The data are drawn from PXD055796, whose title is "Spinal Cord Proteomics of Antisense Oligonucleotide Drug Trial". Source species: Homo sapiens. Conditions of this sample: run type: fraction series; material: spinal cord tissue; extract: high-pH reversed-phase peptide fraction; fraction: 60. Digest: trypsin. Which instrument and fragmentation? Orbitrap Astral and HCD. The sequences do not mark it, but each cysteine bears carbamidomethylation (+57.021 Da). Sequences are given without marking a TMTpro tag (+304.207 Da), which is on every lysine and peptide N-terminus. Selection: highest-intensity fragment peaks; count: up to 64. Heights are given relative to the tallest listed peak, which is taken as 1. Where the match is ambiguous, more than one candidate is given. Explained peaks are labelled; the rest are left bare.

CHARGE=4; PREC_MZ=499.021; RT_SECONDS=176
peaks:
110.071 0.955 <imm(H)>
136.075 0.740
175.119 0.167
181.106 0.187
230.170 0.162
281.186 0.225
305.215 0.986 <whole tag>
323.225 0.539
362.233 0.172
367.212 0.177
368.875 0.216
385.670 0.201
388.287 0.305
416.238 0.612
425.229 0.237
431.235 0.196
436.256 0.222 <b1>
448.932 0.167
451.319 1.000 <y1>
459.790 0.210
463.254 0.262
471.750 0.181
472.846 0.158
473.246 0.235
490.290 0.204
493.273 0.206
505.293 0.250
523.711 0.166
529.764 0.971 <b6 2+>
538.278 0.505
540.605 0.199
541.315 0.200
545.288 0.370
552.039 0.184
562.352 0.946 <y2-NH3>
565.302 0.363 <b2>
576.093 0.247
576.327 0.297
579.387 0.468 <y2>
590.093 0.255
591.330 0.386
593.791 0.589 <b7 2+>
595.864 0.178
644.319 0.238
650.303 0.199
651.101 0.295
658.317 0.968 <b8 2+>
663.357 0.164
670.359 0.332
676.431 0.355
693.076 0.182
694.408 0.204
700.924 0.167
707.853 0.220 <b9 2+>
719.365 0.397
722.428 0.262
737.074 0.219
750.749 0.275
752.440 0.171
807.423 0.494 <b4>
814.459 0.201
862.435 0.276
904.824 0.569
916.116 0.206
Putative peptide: MEELHNQEVQK (prob. 0.99)
Modifications: only the fixed ones | Chemical formula: C73[13C]14H143N19[15N]4O27S | Share of listed intensity explained: 37% | Bonds covered: 8 of 10 | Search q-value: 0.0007 | Protein: Non-POU domain-containing octamer-binding protein (NONO, Q15233) | Protein positions: 326-336 | Observed mass: 1992.055 Da